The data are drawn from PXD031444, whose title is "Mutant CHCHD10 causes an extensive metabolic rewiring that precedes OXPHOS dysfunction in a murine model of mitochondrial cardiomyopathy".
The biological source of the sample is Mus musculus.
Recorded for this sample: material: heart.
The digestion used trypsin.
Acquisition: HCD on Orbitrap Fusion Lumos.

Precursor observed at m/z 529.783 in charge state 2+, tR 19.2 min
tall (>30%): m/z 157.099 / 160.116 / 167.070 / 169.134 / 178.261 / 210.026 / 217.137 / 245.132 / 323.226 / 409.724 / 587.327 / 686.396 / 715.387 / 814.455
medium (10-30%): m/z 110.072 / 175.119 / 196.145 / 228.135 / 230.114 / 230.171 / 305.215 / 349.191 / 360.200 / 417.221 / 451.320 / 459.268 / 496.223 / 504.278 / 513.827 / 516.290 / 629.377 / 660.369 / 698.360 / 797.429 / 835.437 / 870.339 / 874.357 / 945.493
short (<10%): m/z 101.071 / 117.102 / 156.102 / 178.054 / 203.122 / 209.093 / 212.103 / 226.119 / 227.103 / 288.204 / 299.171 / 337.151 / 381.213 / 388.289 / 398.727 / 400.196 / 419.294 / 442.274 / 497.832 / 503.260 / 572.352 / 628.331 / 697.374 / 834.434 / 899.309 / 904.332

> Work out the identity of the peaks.
y(1) = 175.12, y(3) = 360.20, y(4) = 459.27, y(5) = 572.35, y(6) = 629.38, y(7) = 686.40, y(8) = 814.46, y(8)-NH3 = 797.43, b(2)-H2O = 227.10, imm. Q = 101.07

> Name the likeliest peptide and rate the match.
  [+42.0106]-TTQGGLVANR: 99%

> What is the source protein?
ER membrane protein complex subunit 4 (Emc4, Q9CZX9), residues 2 to 11.

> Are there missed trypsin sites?
It has none.